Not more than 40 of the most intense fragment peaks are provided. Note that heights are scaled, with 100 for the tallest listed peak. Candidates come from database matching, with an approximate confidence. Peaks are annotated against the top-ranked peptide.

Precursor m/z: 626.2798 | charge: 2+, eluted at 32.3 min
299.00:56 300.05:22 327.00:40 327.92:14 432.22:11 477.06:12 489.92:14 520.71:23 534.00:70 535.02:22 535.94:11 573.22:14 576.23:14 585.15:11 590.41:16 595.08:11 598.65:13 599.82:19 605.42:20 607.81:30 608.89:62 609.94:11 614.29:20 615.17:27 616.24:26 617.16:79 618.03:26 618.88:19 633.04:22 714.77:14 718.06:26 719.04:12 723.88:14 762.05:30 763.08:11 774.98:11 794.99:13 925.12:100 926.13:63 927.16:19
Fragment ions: 477.06 -> y5; 534.00 -> y6; 633.04 -> y7; 762.05 -> y8; 925.12 -> y9; 327.00 -> b2; 489.92 -> b3; 718.06 -> b5; 774.98 -> b6; 299.00 -> a2; 617.16 -> parent-18(2+); 535.02 -> y6+i; 719.04 -> b5+i; 763.08 -> y8+i; 926.13 -> y9+i
Call: YYYEVGAGDSK - 99%
Calculated monoisotopic mass: 1250.5455 Da
Precursor error: -0.4 ppm
Matched intensity: 54%
Precursor neutral mass: 1250.545 Da

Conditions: Enzyme used for proteolysis: trypsin. How were the ions fragmented? By CID. Low-resolution MS/MS; allow 0.5 m/z on fragment masses.